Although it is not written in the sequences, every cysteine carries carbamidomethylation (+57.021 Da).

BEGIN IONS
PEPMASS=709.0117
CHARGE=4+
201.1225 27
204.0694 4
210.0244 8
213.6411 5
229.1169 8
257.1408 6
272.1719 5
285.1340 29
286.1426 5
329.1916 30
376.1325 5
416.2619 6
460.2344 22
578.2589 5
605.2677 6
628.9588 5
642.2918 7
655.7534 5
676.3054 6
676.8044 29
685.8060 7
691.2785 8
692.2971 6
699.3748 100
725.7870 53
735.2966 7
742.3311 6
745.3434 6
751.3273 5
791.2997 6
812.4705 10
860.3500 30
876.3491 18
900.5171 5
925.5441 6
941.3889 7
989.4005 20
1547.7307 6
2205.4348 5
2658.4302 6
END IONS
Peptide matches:
#1 HFESTGRAS(ph)AEGASMM(ox)EDS(ph)SEMGPR (50%)
#2 HFES(ph)TGRASAEGASMM(ox)EDS(ph)SEMGPR (30%)
#3 HFEST(ph)GRASAEGASMM(ox)EDS(ph)SEMGPR (15%)
The peaks do not settle the modification site.
Neutral mass: 2832.018 Da
Identified fragments (best match):
272.1719	y_2
329.1916	y_3
460.2344	y_4
676.3054	y_6
285.1340	b_2
655.7534	b_12(2+)
691.2785	b_13(2+)
860.3500	y_8-98
989.4005	y_9-98
578.2589	b_11-98(2+)
642.2918	b_13-98(2+)
685.8060	b_14-98(2+)
725.7870	b_14-18(2+)
751.3273	b_15-98(2+)
791.2997	b_15-18(2+)
257.1408	a_2
286.1426	b_2 13C

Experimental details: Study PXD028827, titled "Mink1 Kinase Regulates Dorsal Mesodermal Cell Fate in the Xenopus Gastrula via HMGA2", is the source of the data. Sample species: Xenopus tropicalis. Experimental condition: material: whole embryo lysate, soluble fraction; genotype: mink1 crispant; treatment: Cas9 with mink1 sgRNA injection; time: stage 10. Instrument = LTQ Orbitrap Elite.